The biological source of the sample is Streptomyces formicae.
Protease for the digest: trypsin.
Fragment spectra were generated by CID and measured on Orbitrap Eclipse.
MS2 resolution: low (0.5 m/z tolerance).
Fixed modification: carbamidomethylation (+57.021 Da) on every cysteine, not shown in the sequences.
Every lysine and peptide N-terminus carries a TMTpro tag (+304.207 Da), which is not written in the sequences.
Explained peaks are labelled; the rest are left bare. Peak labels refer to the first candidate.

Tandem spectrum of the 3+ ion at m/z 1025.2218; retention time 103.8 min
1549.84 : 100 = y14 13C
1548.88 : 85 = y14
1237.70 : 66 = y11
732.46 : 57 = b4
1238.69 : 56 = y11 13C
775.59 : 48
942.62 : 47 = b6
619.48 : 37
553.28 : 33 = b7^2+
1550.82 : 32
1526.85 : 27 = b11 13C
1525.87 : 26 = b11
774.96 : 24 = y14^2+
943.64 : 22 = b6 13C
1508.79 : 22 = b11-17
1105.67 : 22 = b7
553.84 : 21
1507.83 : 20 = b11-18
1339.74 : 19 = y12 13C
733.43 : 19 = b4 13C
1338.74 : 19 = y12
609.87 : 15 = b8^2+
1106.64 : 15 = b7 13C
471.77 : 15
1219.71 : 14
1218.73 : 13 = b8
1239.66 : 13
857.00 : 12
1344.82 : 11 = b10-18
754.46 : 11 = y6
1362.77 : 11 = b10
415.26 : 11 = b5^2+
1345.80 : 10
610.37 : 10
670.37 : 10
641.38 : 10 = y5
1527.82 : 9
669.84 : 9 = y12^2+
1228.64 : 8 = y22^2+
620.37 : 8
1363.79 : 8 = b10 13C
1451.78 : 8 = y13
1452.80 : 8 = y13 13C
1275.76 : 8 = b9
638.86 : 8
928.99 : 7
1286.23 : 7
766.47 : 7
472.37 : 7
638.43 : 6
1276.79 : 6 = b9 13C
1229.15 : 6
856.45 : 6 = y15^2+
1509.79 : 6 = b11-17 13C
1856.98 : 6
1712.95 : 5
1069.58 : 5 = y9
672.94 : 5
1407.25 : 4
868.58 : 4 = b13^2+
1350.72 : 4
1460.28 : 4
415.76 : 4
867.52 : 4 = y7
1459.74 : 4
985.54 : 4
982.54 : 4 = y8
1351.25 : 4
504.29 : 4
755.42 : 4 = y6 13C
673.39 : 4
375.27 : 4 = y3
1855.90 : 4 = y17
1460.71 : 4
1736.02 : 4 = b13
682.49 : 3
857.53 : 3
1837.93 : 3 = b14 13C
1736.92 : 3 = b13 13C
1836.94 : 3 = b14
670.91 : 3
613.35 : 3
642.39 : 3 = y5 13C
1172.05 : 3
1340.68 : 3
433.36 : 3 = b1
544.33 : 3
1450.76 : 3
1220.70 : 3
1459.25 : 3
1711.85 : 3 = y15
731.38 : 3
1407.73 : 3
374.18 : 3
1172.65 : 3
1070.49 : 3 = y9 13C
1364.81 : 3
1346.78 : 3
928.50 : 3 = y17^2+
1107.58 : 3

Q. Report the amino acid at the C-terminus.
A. Arginine (R)

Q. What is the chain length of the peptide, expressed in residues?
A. The peptide is 25 residues long.

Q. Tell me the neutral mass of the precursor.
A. Applying (m/z − 1.00728) × 3 yields 3072.644 Da.

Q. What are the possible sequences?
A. QADLPLYLGSYPITPASDILHELSR
Estimated confidence: 99%

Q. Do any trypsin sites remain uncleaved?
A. No, none.

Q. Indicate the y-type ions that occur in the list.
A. y3, y5, y6, y7, y8, y9, y11, y12, y13, y14, y15, y17 and y22.

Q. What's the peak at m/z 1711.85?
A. For m/z 1711.85, the assignment is y15: the last 15 residues (YPITPASDILHELSR), charge 1+.

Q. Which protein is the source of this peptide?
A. 2-oxoglutarate oxidoreductase, alpha subunit (KY5_4744c, A0A291QDR7), residues 278 to 302.